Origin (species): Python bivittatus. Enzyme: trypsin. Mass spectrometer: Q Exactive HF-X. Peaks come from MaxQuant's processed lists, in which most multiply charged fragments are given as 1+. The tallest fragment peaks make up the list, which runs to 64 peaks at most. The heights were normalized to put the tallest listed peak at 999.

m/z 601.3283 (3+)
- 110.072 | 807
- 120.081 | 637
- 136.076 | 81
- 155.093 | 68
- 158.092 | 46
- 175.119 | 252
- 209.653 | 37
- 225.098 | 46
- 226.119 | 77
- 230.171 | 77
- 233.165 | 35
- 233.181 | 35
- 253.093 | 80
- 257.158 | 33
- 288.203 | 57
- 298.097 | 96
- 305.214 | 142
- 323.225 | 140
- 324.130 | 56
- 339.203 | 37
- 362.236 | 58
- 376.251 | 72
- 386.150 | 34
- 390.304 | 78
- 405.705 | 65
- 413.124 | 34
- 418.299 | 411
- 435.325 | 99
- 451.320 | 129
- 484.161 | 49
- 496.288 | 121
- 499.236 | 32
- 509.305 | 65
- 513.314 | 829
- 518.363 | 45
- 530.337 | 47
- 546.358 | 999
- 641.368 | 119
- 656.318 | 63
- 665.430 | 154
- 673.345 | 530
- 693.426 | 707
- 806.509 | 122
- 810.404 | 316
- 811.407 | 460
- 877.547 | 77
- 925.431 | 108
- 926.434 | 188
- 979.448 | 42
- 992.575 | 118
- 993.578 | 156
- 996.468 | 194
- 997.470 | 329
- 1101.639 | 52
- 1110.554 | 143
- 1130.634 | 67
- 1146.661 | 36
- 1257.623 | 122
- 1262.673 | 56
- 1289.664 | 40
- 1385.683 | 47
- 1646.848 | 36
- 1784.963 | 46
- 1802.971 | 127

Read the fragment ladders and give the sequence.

The precursor has m/z 601.3283 and charge 3+, which gives a neutral mass of 1800.963 Da.

The y ladder begins at 19.018 (water plus a proton) and is read from the C-terminus:
y1 175.119: +156.101 = R
y2 288.203: +113.084 = L/I
y4 513.314: +225.111 = possibly P + Q (order not shown)
y5 673.345: +160.031 = C(+57.02)
y6 810.404: +137.059 = H
y7 925.431: +115.027 = D
y8 996.468: +71.037 = A
The last y ion falls 805.50 short of MH+, which corresponds to residues left unassigned

b series from the N-terminal end, starting value H+ (1.007):
b1 418.299: +417.292 = L/I with the terminal +304.21
b2 546.358: +128.059 = Q
b3 693.426: +147.068 = F
b4 806.509: +113.083 = L/I
b5 877.547: +71.038 = A
b6 992.575: +115.028 = D
b8 1289.664: +297.089 = possibly C(+57.02) + H (order not shown)

Combined: (tmtpro)-LQFLADHC(cam)<225.111>LR. These steps give only the mass of each gap. Each L may be isoleucine.

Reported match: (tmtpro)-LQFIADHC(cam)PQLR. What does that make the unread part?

225.111 = PQ (calculated 225.111)
Total: 1800.963 Da calculated, 1800.963 Da from the precursor.

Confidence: 0.99
Interpreted peaks: 110.07 -> H immonium; 120.08 -> F immonium; 158.09 -> y1-17; 175.12 -> y1; 225.10 -> internal-DH-28; 226.12 -> internal-PQ; 253.09 -> internal-DH; 257.16 -> y4(2+); 288.20 -> y2; 298.10 -> internal-HC(cam); 305.21 -> tag ion; 324.13 -> internal-ADH; 339.20 -> internal-PQL; 386.15 -> internal-C(cam)PQ; 390.30 -> a1; 405.71 -> y6(2+); 413.12 -> internal-DHC(cam); 418.30 -> b1; 484.16 -> internal-ADHC(cam); 496.29 -> y4-17; 499.24 -> internal-C(cam)PQL; 513.31 -> y4; 518.36 -> a2; 546.36 -> b2; 656.32 -> y5-17; 665.43 -> a3; 673.35 -> y5; 693.43 -> b3; 806.51 -> b4; 810.40 -> y6; 877.55 -> b5; 925.43 -> y7; 979.45 -> y8-17; 992.58 -> b6; 996.47 -> y8; 1289.66 -> b8